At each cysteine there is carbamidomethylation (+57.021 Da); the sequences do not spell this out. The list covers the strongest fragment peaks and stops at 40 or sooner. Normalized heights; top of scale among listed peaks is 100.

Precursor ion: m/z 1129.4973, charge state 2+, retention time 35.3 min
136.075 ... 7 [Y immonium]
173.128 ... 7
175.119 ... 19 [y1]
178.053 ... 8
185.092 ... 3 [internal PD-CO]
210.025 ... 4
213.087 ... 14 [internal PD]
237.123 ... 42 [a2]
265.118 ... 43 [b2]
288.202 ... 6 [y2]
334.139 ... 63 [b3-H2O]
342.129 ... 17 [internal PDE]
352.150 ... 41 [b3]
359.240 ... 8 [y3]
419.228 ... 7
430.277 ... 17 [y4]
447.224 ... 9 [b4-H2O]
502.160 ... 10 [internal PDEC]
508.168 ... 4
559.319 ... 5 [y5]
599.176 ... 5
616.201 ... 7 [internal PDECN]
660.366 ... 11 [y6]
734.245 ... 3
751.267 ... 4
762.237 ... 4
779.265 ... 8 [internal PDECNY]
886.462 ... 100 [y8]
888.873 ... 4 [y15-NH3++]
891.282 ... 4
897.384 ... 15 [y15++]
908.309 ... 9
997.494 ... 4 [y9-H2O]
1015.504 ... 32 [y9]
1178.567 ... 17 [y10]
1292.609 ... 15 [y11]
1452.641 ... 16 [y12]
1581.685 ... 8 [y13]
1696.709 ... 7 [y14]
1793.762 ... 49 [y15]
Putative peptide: TYSLPDECNYEPETEAAIR
Confidence: 0.99
Share of listed intensity explained: 91%
Bond coverage: 16 of 18
From protein: Uncharacterized protein (BOX15_Mlig029205g1, A0A267EB74)
Taxon: Macrostomum lignano
Observed mass: 2256.980 Da

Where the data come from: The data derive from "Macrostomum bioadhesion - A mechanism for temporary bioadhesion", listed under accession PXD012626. Species: Macrostomum lignano. The sample: strain: DV1; material: adhesive footprints. Cleaved with trypsin. The peptide ions were fragmented by HCD; the mass spectrometer was Q Exactive.